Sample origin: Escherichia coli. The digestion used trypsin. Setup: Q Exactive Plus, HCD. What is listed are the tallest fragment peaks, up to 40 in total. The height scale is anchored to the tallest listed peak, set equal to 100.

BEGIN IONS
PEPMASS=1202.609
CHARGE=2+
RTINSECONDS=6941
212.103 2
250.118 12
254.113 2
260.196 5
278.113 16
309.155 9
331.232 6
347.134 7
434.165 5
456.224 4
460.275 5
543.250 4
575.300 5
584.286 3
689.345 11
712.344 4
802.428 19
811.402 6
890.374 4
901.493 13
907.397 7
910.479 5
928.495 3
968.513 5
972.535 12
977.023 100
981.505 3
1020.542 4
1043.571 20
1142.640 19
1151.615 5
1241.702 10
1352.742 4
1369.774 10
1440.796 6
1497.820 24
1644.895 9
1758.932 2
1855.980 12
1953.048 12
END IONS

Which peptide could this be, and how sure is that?
NYSSPPNFGAQVVAAVLNDEALK - confident, 99%

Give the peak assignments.
internal-PN at 212.103, a2 at 250.118, y2 at 260.196, b2 at 278.113, internal-PPN at 309.155, y3 at 331.232, b3-H2O at 347.134, b4-H2O at 434.165, internal-PPNF at 456.224, y4 at 460.275, y5 at 575.300, y6 at 689.345, y7 at 802.428, b8-NH3 at 890.374, y8 at 901.493, b8 at 907.397, y18++ at 928.495, y19-NH3++ at 968.513, y9 at 972.535, y19++ at 977.023, y20++ at 1020.542, y10 at 1043.571, y11 at 1142.640, y12 at 1241.702, y13-NH3 at 1352.742, y13 at 1369.774, y14 at 1440.796, y15 at 1497.820, y16 at 1644.895, y17 at 1758.932, y18 at 1855.980, y19 at 1953.048

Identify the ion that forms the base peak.
You are looking at y19++ at m/z 977.023, which corresponds to the last 19 residues (PPNFGAQVVAAVLNDEALK), charge 2+.

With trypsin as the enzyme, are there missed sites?
No, none.